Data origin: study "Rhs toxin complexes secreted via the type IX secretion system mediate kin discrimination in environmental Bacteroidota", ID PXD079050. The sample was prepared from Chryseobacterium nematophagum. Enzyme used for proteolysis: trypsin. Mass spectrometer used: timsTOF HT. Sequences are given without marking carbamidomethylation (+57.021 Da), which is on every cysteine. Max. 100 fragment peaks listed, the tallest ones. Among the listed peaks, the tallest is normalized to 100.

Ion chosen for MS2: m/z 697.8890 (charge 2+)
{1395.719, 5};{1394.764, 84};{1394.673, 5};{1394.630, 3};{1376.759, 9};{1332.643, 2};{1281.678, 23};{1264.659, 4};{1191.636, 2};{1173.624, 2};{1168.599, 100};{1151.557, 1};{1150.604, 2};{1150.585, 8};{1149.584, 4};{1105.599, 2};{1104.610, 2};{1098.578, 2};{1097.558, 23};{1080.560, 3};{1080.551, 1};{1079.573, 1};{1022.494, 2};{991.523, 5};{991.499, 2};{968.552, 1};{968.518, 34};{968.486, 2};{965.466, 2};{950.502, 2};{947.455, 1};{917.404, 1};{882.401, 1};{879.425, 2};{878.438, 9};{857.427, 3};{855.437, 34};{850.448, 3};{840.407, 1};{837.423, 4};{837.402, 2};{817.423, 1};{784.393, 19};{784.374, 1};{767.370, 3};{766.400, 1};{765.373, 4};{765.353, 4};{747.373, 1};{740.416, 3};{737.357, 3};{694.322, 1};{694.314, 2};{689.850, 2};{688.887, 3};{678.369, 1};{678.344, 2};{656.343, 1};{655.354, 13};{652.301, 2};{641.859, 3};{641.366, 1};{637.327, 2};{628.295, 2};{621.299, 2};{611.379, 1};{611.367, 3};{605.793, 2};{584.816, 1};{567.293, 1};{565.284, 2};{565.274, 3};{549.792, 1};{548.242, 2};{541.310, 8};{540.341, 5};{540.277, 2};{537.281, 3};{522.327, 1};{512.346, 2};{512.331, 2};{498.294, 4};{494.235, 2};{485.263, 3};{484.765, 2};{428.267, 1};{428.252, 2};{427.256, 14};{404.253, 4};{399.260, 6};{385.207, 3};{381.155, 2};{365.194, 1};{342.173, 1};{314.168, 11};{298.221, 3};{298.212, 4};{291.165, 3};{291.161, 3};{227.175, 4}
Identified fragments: 1168.60 y11 | 1394.76 p | 855.44 y8 | 968.52 y9 | 1097.56 y10 | 1281.68 y12 | 784.39 y7 | 427.26 b4 | 655.35 y6 | 1150.59 y11-18 | 541.31 y5 | 399.26 a4 | 540.34 b5 | 991.52 b9 | 404.25 y4 | 1264.66 y12-17 | 227.18 b2 | 298.21 b3 | 837.42 b8-17 | 291.17 y3 | 688.89 p-18(2+) | 740.42 b7 | 385.21 int AEIA | 767.37 y7-17 | 950.50 y9-18 | 484.77 y9(2+) | 512.35 a5 | 494.24 int ENHL | 1104.61 b10 | 381.16 int ENH | 1173.62 b11-18 | 1191.64 b11 | 540.28 y10-18(2+) | 1080.55 y10-17 | 611.38 b6 | 522.33 b5-18 | 365.19 int NHL | 1151.56 y11-17
Candidate peptides:
1) IIAEIAENHLSGK: 99%
Mods: none; Chemical formula: C61H103N17O20; Calculated mass: 1393.7565 Da; Explained intensity: 74%